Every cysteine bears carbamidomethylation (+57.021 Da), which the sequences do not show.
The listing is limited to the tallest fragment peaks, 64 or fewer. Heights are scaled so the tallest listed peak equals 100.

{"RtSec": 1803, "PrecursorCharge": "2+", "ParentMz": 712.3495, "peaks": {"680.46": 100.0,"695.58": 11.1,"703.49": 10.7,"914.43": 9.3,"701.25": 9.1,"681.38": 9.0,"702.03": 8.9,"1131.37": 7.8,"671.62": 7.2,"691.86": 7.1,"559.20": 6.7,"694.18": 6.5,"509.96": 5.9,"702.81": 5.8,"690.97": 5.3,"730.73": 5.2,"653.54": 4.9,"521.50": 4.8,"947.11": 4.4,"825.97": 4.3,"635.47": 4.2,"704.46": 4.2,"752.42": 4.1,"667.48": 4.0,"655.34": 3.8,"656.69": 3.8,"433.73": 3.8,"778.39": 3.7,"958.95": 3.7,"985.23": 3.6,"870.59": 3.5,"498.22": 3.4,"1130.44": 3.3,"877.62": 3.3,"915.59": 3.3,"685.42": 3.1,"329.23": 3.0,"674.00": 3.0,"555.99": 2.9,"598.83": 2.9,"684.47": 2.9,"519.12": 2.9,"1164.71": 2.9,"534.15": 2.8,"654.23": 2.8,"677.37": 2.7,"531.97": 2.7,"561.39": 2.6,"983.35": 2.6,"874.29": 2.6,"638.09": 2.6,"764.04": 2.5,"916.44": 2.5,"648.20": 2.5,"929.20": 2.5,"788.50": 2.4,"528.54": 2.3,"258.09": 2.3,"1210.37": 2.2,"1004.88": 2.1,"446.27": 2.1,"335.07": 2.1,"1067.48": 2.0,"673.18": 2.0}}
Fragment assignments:
mz,ion
752.42,y6
559.20,b5
914.43,b8
1130.44,b10
654.23,b6-18
655.34,b6-17
983.35,b9-18
703.49,prec-18(2+)
915.59,b8 M+1
Sequences that fit:
1) ASRDELLESEM(ox)K (confidence 90%)
PTMs: oxidation on M11; Precursor mass error: +12.9 ppm; Bond coverage: 4 of 11; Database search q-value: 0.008; Stretches of unproven order: A1-E5, L7-E8, S9-E10, M11-K12

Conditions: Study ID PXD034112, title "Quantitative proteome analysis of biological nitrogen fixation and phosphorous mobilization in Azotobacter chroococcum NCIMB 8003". Recorded for this sample: organism: Azotobacter chroococcum; strain: NCIMB 8003; material: cells. Cleaved with trypsin. MS2 spectra: CID, acquired on Orbitrap Fusion. Expect fragment mass errors of up to 0.5 m/z.